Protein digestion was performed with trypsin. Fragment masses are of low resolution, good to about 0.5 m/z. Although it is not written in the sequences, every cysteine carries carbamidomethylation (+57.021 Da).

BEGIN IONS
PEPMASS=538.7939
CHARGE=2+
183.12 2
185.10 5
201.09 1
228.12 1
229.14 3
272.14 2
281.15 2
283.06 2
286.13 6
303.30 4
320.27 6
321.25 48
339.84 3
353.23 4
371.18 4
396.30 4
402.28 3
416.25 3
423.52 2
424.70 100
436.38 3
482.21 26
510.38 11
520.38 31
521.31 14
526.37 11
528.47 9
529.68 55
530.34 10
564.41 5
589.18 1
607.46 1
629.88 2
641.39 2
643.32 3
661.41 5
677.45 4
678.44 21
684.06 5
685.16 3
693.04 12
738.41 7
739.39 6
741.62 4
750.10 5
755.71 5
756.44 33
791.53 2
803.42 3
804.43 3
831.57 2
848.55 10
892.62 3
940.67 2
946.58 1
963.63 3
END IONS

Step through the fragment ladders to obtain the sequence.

The 2+ precursor at m/z 538.7939 corresponds to a neutral mass of 1075.573 Da.

y series, C-terminal end first, starting from the mass of water plus a proton (19.018):
y? 185.10: +166.08 = an open gap
y? 321.25: +136.15 = an open gap
y? 436.38: +115.13 = D
y? 564.41: +128.03 = K/Q
y? 678.44: +114.03 = N
y? 791.53: +113.09 = L/I
y? 848.55: +57.02 = G
y? 963.63: +115.08 = D
Going from the last y ion to the whole peptide (MH+): 112.95 = L/I

b ions: N-terminus first, starting mass one proton (1.007):
b2 229.14: +228.13 = a gap that fits D + L/I, or E + V, or M + P, or N + N (order open)
b3 286.13: +56.99 = G
b? 641.39: +355.26 = an open gap
b? 756.44: +115.05 = D
b? 892.62: +136.18 = an open gap
Gap from the last b ion to MH+ - H2O: 165.95 = an open gap

Result: LDGLN(K/Q)D[136.18 Da][166.08 Da], incomplete where a mass is shown. Each L may be isoleucine.

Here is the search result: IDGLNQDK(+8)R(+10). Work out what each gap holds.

K(+8) weighs 136.109, for the gap of 136.18.
R(+10) weighs 166.109, for the gap of 166.08.
Total: 1075.574 Da calculated, 1075.573 Da from the precursor.

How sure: secure, 99%
Annotation: 185.10 y1; 229.14 b2; 286.13 b3; 303.30 y2-H2O; 321.25 y2; 339.84 y5²⁺; 396.30 y6²⁺; 424.70 y7²⁺; 436.38 y3; 482.21 y8²⁺; 529.68 p-H2O²⁺; 564.41 y4; 641.39 b6; 661.41 y5-NH3; 678.44 y5; 738.41 b7-H2O; 756.44 b7; 791.53 y6; 848.55 y7; 892.62 b8; 963.63 y8